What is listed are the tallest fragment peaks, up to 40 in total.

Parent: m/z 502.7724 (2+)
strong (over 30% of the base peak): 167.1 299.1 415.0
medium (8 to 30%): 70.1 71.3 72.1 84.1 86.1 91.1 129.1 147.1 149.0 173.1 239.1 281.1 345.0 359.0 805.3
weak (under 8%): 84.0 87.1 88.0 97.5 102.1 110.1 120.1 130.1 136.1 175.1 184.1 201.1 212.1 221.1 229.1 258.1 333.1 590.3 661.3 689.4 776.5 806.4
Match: (+42.01)-SVDASSLRK
Confidence in the match: moderate, 80%
Competing matches: NNSVSGLSVK (very weak, 10%)
Measured neutral mass: 1003.530 Da
Explained peaks under the best match: {"V immonium": 72.1, "L/I immonium": 86.1, "a1": 102.1, "y1-H2O": 129.1, "y1": 147.1, "a2": 201.1, "b2-NH3": 212.1, "b2": 229.1, "b4": 415.0, "y5": 590.3, "y6": 661.3, "y7": 776.5}

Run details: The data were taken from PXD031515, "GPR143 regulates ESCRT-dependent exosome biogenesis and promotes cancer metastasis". The material is from Homo sapiens. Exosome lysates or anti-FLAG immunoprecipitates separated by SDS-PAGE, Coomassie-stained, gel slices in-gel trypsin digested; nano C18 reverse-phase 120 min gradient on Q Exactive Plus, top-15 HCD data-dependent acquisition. Fragments were measured at unit resolution, so match them within 0.5 m/z.